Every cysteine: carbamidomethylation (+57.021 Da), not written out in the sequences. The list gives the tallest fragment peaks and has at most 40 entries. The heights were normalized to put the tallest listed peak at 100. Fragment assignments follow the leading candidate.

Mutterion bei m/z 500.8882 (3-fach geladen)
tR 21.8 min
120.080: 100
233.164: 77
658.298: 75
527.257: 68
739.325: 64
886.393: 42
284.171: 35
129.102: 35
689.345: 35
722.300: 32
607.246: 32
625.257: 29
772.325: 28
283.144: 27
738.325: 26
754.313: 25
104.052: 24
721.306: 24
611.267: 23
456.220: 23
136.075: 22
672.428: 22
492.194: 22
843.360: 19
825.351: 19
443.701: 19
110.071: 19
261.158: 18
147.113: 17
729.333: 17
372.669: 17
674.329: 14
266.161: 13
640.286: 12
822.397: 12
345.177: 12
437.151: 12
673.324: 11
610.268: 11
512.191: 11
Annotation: 120.080 [F immonium], 658.298 [y6], 527.257 [y5], 284.171 [y2], 129.102 [y1-H2O], 607.246 [b5-H2O], 625.257 [b5], 772.325 [b6], 754.313 [b6-H2O], 104.052 [M immonium], 456.220 [y4], 843.360 [b7], 825.351 [b7-H2O], 110.071 [H immonium], 147.113 [y1], 729.333 [y7], 266.161 [y2-H2O], 640.286 [y6-H2O]
Interpretation: EEHTQFAMAGDHK
Estimated probability: 0.99
Other possibilities: none found
Modifications: none
Calculated monoisotopic mass: 1499.6463 Da
Bonds covered: 7 of 12
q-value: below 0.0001
Precursor neutral mass: 1499.643 Da
Order not fixed by the main ion series: E1-Q5, G10-D11

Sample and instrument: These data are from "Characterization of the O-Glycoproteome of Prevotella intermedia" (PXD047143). Taxonomy: Prevotella intermedia ATCC 25611 = DSM 20706. The sample: strain: ATCC 25611. Proteolysis: trypsin. Run on Orbitrap Fusion Lumos.